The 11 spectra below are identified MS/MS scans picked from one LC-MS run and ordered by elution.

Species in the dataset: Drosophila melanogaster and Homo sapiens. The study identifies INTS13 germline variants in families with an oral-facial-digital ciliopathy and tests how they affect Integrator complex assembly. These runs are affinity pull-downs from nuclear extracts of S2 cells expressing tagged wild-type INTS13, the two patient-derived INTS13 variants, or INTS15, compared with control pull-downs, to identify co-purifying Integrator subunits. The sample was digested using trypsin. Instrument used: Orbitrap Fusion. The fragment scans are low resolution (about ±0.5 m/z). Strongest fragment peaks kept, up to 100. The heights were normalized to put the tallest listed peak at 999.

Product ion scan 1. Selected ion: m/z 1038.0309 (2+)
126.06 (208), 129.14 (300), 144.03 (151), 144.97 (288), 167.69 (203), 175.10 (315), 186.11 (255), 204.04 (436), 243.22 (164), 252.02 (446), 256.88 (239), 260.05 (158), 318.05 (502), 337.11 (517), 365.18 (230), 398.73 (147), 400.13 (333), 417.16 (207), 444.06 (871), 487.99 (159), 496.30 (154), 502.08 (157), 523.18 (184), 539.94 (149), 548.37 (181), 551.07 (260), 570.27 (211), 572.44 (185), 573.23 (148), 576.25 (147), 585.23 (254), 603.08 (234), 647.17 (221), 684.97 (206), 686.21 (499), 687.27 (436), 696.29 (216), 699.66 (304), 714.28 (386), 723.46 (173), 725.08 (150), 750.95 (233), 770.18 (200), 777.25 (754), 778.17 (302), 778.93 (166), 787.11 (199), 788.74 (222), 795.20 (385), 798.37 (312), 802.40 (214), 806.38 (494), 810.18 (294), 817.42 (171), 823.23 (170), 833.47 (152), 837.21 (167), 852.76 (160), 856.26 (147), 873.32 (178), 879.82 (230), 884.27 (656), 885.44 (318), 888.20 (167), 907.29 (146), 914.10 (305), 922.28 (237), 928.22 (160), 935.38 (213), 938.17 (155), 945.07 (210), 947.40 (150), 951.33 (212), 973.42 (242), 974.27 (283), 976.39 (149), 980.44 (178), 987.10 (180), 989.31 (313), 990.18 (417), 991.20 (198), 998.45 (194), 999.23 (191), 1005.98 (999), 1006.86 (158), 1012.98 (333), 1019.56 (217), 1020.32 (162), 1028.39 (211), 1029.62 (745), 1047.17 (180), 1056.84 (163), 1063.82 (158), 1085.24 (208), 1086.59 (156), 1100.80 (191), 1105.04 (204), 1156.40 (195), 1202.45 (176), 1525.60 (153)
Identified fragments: 444.06: y4; 572.44: y5; 873.32: y8; 252.02: b3; 365.18: b4; 551.07: b6; 714.28: b7; 1202.45: b11; 696.29: b7-18; 833.47: b8-18; 337.11: a4; 523.18: a6
Peptide call: GGHLSVYHSTYSITKPEAK (good)

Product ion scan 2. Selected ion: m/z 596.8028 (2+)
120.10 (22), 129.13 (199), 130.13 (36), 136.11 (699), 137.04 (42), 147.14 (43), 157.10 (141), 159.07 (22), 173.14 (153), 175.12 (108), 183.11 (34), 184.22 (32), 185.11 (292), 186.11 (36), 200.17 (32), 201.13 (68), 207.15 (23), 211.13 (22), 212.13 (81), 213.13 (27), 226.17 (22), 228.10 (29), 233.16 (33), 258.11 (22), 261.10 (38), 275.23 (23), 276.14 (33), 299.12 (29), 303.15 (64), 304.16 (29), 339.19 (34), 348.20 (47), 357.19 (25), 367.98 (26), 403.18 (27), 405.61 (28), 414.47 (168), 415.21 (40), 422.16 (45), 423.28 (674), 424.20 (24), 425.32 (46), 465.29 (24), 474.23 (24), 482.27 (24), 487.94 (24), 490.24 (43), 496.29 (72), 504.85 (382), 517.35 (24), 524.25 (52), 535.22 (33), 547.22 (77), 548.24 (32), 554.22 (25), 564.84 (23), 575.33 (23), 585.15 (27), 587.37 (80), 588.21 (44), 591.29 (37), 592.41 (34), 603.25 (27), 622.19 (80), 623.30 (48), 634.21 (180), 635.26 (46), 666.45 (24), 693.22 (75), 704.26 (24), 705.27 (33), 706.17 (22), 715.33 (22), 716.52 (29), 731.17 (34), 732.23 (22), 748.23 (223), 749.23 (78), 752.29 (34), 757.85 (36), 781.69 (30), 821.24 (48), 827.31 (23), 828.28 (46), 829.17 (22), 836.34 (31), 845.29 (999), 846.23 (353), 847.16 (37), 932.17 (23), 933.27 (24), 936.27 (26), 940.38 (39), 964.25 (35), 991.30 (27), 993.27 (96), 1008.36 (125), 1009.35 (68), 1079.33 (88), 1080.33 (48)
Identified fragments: 175.12: y1; 403.18: y3; 490.24: y4; 547.22: y5; 634.21: y6; 748.23: y7; 845.29: y8; 423.28: y8^2+; 1008.36: y9; 504.85: y9^2+; 1079.33: y10; 185.11: b2; 827.31: y8-18; 828.28: y8-17; 991.30: y9-17; 157.10: a2 or y1-18; 136.11: Imm-Y; 548.24: y5 isotope; 635.26: y6 isotope; 749.23: y7 isotope; 829.17: y8-17 isotope; 846.23: y8 isotope; 1009.35: y9 isotope; 1080.33: y10 isotope
Peptide call: IAYPNSGSVER (firm)

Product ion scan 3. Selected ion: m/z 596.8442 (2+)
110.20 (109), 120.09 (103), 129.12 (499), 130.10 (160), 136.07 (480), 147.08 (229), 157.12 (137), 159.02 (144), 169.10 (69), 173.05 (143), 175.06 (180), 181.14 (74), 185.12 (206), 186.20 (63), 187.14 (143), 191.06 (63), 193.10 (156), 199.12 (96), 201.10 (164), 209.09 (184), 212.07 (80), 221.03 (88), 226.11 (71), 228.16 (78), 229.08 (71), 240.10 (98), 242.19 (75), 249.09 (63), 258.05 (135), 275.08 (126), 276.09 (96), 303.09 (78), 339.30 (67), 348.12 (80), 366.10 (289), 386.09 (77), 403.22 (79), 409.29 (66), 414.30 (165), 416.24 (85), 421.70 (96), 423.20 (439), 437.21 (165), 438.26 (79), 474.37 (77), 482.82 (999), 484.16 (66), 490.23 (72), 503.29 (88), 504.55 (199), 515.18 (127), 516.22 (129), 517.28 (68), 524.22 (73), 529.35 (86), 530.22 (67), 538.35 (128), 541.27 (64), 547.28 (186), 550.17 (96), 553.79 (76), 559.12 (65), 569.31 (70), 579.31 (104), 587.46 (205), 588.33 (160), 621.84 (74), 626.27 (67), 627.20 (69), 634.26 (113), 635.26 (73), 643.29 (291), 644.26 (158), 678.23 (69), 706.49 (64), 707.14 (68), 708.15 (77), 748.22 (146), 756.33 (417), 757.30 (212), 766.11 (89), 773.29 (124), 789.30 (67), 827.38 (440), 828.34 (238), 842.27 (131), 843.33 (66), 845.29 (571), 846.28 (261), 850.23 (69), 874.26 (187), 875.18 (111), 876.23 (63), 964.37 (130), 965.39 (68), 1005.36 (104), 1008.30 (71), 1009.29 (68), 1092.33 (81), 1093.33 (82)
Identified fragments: 175.06: y1; 416.24: y3; 515.18: y4; 643.29: y5; 756.33: y6; 827.38: y7; 414.30: y7^2+; 964.37: y8; 482.82: y8^2+; 547.28: y9^2+; 229.08: b2; 366.10: b3; 437.21: b4; 550.17: b5; 678.23: b6; 157.12: y1-18; 626.27: y5-17; 348.12: b3-18; 201.10: a2; 409.29: a4; 644.26: y5 isotope; 757.30: y6 isotope; 828.34: y7 isotope; 965.39: y8 isotope
Peptide call: VEHAIQVQLR (firm)

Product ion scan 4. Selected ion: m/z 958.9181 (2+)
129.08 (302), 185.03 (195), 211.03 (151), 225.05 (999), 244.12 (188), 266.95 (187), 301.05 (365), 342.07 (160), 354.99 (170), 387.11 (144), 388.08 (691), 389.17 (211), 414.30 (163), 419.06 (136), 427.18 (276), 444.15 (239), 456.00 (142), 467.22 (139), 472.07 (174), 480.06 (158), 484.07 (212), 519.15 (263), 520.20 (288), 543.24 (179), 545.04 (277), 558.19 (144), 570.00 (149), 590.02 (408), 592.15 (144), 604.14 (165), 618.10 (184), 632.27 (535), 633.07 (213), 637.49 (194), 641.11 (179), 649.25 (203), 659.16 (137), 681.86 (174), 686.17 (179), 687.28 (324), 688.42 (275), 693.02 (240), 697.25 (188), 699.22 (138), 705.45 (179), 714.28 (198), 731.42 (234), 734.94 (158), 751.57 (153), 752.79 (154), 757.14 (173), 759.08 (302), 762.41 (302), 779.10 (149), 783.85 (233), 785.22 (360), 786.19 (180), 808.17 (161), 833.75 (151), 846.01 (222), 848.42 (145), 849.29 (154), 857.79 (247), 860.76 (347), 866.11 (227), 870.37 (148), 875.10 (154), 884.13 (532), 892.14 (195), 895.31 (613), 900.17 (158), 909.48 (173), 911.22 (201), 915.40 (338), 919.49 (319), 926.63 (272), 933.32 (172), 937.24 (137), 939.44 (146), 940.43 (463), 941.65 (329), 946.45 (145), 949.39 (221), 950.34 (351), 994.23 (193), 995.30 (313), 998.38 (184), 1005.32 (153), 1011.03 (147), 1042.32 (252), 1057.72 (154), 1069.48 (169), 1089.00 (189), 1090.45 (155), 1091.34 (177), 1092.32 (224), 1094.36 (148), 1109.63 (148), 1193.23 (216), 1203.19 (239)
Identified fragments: 632.27: y6; 915.40: y16^2+; 225.05: b2; 388.08: b3; 519.15: b4; 808.17: b7; 848.42: y8-18; 950.34: parent-18^2+; 389.17: b3 isotope; 633.07: y6 isotope
Peptide call: SHYMAMSDQSFPSTTAR (firm)

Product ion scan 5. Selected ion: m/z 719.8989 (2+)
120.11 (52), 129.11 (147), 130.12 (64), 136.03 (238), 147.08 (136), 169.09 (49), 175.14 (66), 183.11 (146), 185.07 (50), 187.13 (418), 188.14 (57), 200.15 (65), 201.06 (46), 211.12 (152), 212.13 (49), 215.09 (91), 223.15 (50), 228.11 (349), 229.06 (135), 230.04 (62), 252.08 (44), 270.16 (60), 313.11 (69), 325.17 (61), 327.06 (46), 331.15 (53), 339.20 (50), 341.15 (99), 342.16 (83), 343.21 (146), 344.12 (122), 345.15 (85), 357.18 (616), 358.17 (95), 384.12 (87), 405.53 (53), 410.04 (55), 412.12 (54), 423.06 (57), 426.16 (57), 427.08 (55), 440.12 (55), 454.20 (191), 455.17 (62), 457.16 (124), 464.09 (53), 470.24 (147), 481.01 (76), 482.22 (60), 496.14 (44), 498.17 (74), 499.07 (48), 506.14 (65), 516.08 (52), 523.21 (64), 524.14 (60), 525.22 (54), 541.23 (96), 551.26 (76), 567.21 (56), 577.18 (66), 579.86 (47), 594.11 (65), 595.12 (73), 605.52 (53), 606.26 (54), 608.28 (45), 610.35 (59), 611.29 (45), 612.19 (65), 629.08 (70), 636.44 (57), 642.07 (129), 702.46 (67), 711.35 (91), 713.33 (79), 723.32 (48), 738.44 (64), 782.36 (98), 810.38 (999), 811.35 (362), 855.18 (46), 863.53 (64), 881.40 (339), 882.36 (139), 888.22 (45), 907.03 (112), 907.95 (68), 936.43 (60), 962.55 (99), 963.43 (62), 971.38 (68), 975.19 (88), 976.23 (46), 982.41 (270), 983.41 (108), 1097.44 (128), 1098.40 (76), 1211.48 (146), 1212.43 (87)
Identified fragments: 147.08: y1; 357.18: y3; 470.24: y4; 541.23: y5; 642.07: y6; 713.33: y7; 810.38: y8; 881.40: y9; 982.41: y10; 1097.44: y11; 1211.48: y12; 228.11: b2; 457.16: b4; 629.08: b6; 129.11: y1-18; 339.20: y3-18; 523.21: y5-18; 211.12: b2-17; 325.17: b3-17; 440.12: b4-17; 612.19: b6-17; 200.15: a2; 358.17: y3 isotope; 811.35: y8 isotope; 882.36: y9 isotope; 983.41: y10 isotope; 1098.40: y11 isotope; 1212.43: y12 isotope
Peptide call: LNNDTAPATALPLK (firm)

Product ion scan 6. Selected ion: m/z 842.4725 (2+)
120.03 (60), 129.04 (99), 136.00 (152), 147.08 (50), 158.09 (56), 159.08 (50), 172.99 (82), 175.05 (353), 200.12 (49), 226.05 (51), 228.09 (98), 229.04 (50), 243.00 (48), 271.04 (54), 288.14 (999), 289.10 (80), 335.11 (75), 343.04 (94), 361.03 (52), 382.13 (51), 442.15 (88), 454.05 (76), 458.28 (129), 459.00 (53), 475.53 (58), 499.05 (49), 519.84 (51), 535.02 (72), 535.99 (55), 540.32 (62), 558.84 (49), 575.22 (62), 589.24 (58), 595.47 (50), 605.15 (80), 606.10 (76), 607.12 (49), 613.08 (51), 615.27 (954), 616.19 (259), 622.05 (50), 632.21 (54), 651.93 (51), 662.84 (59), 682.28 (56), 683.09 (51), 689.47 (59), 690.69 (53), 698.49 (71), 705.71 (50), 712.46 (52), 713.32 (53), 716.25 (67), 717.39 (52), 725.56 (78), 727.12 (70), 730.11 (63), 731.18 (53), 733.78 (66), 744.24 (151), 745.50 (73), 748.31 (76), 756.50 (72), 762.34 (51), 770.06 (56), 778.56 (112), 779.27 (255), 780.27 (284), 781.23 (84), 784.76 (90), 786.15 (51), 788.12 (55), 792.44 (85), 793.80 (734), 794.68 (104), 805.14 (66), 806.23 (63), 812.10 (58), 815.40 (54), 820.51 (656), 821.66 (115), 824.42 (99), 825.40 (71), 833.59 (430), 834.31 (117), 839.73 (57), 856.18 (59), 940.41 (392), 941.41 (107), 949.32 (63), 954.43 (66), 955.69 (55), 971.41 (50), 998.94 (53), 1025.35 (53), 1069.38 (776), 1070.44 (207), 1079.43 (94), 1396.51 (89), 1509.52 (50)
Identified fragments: 175.05: y1; 288.14: y2; 615.27: y5; 940.41: y8; 792.44: y14^2+; 172.99: b2; 361.03: b4; 744.24: b7; 954.43: b9; 1069.38: b10; 1396.51: b13; 271.04: y2-17; 713.32: y6-17; 1079.43: y9-17; 343.04: b4-18; 442.15: b5-18; 824.42: b8-17; 716.25: a7; 833.59: parent-18^2+; 834.31: parent-17^2+; 616.19: y5 isotope; 941.41: y8 isotope; 1070.44: b10 isotope
Peptide call: TATSVQRPLDVVELR (firm)

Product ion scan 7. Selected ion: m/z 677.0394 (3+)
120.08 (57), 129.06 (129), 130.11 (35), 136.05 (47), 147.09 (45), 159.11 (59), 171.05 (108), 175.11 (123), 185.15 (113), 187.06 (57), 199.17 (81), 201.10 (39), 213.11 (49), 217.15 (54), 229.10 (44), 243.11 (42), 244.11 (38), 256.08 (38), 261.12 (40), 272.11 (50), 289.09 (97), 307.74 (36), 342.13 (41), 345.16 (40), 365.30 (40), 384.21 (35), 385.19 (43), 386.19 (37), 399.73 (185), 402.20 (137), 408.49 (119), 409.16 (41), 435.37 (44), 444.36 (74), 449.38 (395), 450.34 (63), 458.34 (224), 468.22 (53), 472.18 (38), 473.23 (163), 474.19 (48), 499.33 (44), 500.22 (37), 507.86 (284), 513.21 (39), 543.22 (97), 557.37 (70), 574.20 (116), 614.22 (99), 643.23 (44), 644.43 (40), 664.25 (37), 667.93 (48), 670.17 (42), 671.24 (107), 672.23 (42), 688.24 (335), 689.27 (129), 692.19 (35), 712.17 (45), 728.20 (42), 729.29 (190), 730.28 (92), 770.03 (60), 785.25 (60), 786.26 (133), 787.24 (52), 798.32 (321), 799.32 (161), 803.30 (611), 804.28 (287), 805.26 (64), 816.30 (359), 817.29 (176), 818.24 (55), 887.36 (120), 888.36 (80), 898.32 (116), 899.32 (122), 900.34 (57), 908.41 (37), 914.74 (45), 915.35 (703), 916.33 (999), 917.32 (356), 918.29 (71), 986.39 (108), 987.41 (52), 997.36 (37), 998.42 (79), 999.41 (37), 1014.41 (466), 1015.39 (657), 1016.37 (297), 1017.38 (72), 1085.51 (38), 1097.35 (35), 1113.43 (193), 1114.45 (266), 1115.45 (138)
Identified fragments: 175.11: y1; 289.09: y2; 473.23: y4; 574.20: y5; 688.24: y6; 803.30: y7; 916.33: y8; 1015.39: y9; 1114.45: y10; 472.18: b4; 543.22: b5; 614.22: b6; 729.29: b7; 816.30: b8; 915.35: b9; 458.34: b9^2+; 1014.41: b10; 507.86: b10^2+; 1113.43: b11; 785.25: y7-18; 786.26: y7-17; 899.32: y8-17; 798.32: b8-18; 449.38: b9-18^2+; 129.06: a1; 402.20: y3 or y7^2+; 898.32: y8-18 or b9-17; 474.19: y4 isotope; 689.27: y6 isotope; 730.28: b7 isotope; 787.24: y7-17 isotope; 799.32: b8-18 isotope; 804.28: y7 isotope; 817.29: b8 isotope; 900.34: y8-17 isotope; 917.32: y8 isotope; 1016.37: y9 isotope; 1115.45: y10 isotope
Peptide call: RLTTAADSVVVLDNTALNR (firm)

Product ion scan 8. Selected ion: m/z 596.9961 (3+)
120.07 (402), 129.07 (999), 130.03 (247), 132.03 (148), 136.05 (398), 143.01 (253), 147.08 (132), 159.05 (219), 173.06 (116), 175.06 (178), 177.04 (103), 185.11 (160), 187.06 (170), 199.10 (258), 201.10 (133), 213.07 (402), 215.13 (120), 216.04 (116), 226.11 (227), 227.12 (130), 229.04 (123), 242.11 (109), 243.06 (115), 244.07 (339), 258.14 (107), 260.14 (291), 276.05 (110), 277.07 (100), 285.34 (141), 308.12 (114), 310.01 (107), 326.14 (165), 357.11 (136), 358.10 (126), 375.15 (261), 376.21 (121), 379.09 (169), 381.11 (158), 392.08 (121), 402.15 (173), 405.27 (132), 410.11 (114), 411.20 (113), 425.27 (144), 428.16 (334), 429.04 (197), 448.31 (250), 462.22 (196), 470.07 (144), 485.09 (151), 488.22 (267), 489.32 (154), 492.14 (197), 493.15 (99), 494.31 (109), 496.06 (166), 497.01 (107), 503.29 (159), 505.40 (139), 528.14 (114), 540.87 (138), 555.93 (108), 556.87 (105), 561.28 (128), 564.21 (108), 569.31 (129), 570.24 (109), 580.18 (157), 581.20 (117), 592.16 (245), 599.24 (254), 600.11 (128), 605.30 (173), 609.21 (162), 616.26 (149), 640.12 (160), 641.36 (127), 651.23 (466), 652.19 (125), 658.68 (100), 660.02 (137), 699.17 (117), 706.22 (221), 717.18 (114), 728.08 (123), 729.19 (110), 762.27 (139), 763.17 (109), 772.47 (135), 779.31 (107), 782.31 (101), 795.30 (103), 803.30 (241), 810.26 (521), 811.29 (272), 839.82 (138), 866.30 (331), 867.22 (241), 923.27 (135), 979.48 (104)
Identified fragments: 132.03: y1; 260.14: y2; 375.15: y3; 488.22: y4; 779.31: y6; 979.48: y8; 428.16: b4; 485.09: b5; 462.22: b9^2+; 242.11: y2-18; 357.11: y3-18; 762.27: y6-17; 410.11: b4-18; 143.01: a2; 243.06: y2-17 or b5^2+; 651.23: y5 or b12^2+; 810.26: b8 or y14^2+; 866.30: y7 or y15^2+; 136.05: Imm-Y
Peptide call: GLKEGLPDLSQYLDKL (firm)

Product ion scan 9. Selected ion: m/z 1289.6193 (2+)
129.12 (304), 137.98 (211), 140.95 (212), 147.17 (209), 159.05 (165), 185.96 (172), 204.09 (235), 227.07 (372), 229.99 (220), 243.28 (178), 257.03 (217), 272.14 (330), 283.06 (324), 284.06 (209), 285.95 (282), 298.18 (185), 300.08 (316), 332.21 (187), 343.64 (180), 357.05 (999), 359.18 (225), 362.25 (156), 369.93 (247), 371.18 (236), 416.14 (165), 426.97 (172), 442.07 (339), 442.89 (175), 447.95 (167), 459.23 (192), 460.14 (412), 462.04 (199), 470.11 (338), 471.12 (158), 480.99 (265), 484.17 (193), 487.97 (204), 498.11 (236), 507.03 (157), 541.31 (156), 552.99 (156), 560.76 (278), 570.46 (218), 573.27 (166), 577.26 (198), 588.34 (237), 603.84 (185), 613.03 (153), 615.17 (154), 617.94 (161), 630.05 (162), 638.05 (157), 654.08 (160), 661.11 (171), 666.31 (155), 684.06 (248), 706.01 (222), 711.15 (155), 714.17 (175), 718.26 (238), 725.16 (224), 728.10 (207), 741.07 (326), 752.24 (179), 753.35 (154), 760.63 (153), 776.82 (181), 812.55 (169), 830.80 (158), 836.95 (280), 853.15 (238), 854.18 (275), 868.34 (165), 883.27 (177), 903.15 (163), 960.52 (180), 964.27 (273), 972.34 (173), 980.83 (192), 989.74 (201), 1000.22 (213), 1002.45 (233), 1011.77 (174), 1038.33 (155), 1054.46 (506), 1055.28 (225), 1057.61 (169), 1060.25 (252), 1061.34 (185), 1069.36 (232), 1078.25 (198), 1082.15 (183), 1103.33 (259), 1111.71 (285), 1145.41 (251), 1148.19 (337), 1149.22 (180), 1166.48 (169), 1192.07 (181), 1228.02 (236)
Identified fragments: 577.26: y4; 964.27: y7; 1148.19: y9; 300.08: b2; 357.05: b3; 470.11: b4; 752.24: b7; 1069.36: b10; 272.14: a2; 442.07: a4; 1149.22: y9 isotope
Peptide call: WIGLPANSTETFLALEEENC[+57.0215]QR (good)

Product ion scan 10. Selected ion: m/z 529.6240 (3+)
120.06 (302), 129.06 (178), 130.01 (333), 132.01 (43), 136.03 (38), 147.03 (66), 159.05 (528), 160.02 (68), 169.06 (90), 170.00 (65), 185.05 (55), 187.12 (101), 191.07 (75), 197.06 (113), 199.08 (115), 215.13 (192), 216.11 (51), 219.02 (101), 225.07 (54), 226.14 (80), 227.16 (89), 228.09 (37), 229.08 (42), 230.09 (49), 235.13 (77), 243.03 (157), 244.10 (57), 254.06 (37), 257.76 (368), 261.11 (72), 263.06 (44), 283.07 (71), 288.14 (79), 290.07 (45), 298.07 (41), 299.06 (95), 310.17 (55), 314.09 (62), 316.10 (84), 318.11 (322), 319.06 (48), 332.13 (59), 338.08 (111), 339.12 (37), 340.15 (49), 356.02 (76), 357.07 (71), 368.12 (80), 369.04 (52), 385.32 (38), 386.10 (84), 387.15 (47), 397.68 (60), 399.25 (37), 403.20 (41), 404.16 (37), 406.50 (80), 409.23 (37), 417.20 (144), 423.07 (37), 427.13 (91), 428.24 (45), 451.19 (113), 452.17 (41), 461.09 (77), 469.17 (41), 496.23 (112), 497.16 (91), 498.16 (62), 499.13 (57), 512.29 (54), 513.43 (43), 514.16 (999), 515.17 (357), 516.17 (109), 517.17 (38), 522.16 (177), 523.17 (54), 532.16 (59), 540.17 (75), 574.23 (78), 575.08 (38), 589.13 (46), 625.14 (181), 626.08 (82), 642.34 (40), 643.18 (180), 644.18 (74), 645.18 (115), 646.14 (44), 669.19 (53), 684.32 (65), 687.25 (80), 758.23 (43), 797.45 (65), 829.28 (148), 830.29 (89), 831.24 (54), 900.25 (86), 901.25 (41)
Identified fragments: 147.03: y1; 261.11: y2; 318.11: y3; 417.20: y4; 514.16: y5; 257.76: y5^2+; 643.18: y6; 829.28: y7; 900.25: y8; 243.03: b2; 356.02: b3; 469.17: b4; 540.17: b5; 687.25: b6; 129.06: y1-18; 130.01: y1-17; 496.23: y5-18; 625.14: y6-18; 338.08: b3-18; 522.16: b5-18; 215.13: a2; 451.19: b4-18 or y8^2+; 120.06: Imm-F; 159.05: Imm-W; 515.17: y5 isotope; 523.17: b5-18 isotope; 626.08: y6-18 isotope; 644.18: y6 isotope; 830.29: y7 isotope; 901.25: y8 isotope
Peptide call: ELILAFAWEPVGNK (firm)

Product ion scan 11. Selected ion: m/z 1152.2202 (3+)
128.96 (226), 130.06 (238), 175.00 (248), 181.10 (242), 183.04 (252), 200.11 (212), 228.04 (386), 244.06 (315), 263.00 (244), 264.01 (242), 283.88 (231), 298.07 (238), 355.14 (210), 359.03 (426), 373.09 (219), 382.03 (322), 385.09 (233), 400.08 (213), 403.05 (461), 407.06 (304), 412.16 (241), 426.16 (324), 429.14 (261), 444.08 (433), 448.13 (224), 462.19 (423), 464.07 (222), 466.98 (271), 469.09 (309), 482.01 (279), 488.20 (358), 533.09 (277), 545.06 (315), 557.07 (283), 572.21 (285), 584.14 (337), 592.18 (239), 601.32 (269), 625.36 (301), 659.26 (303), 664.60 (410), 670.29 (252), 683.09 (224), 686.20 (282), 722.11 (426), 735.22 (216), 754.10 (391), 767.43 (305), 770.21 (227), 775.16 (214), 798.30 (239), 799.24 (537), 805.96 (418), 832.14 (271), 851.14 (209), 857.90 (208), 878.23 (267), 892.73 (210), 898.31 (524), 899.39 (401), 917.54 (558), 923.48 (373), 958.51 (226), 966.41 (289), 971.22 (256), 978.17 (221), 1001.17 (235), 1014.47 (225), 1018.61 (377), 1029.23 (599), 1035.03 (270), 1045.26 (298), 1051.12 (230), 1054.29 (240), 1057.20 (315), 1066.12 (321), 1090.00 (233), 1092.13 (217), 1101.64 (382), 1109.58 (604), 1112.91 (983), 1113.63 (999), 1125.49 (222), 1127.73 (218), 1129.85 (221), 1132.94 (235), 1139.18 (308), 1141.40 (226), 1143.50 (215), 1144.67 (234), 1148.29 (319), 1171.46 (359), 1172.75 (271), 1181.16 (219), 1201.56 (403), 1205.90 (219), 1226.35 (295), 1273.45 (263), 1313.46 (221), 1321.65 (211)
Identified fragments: 175.00: y1; 462.19: y4; 533.09: y5; 923.48: y9; 1139.18: y11; 1226.35: y12; 1313.46: y13; 1001.17: y20^2+; 572.21: b5; 686.20: b6; 799.24: b7; 400.08: b7^2+; 898.31: b8; 1125.49: b10; 670.29: b12^2+; 407.06: b4-18; 1321.65: b12-18
Peptide call: SHSIFNIVLNLTDLSSDDGLSSDTDSSTASSLR (good)